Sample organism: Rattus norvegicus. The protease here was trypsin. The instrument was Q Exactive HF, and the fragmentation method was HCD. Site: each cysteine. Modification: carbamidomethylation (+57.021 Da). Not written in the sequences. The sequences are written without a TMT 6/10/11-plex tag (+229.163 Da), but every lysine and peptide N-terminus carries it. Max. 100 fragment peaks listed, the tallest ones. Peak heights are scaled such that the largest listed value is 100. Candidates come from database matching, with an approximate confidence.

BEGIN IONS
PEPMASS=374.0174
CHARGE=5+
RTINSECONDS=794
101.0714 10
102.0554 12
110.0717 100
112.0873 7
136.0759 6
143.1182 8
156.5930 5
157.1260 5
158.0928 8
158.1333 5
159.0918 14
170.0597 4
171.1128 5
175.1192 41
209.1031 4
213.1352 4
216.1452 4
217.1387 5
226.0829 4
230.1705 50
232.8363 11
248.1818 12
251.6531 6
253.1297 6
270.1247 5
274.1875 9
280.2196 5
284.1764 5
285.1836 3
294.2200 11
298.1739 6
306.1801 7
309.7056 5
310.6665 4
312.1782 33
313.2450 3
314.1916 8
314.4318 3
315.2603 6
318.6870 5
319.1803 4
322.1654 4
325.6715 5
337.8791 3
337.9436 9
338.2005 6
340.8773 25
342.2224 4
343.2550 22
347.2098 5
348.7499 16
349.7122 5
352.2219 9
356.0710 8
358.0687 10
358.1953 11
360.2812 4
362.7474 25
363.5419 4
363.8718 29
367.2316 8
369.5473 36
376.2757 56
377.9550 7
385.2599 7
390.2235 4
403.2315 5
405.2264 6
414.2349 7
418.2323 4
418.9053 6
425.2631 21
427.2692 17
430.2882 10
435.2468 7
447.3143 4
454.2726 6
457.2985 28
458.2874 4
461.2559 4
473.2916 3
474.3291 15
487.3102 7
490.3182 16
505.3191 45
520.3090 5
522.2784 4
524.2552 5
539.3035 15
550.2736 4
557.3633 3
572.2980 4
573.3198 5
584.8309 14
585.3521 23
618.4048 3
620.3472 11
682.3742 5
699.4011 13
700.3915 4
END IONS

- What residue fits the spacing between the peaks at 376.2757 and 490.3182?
  The observed gap, 114.0425, agrees with the residue mass of asparagine (N), 114.0429.

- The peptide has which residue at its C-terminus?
  Lysine, symbol K.

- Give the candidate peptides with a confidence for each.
  KHEWEAHNK
Estimated probability: 99%

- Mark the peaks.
  102.06,imm(E)
110.07,imm(H)
159.09,imm(W)
230.17,cleaved tag
285.18,b3³⁺
294.22,b1²⁺
314.19,y3²⁺
347.21,b4³⁺
349.71,y4²⁺
362.75,b2²⁺
376.28,y1
390.22,b5³⁺
405.23,y5-H2O²⁺
414.23,y5²⁺
427.27,b3²⁺
473.29,y2-NH3
490.32,y2
520.31,b4²⁺
584.83,b5²⁺
620.35,b6²⁺

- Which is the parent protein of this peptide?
  Spectrin beta chain (Sptbn1, A6JQC5), residues 2206 to 2214.

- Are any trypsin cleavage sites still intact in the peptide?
  The enzyme failed to cut after K1, giving a count of 1.

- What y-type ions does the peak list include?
  y1, y2, y3, y4 and y5.

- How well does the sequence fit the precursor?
  Error -0.6 ppm vs. calculated m/z 374.0176.